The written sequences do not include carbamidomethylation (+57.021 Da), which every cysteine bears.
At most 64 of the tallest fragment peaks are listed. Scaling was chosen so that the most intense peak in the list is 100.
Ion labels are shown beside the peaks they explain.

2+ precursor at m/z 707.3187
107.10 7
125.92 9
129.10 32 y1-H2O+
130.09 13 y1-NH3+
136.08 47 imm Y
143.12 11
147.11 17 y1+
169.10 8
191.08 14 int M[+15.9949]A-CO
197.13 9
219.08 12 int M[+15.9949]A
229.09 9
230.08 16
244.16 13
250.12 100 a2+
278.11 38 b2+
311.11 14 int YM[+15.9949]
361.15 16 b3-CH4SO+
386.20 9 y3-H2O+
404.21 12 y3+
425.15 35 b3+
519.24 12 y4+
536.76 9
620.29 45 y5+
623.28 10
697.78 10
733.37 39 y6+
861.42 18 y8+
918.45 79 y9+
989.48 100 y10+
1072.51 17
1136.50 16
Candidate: NYM[+15.9949]AGGALTDQEK
Confidence in the match: confident, 99%
Also possible: -
PTMs: oxidation on M3 | Formula: C58H92N16O23S | Calculated mass: 1412.6242 Da | Mass error: -1.0 ppm | Backbone bonds with an ion: 9 of 12 | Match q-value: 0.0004 | Residues the ladder does not order: N1-Y2, G6-A7, Q11-E12

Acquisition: Species listed for the study: Dictyostelium discoideum and Salmonella enterica subsp. enterica serovar Typhimurium str. 14028S. Experimental condition: fraction: gel slice 3. The proteins were cleaved with trypsin. MS/MS on Q Exactive, fragmentation by HCD.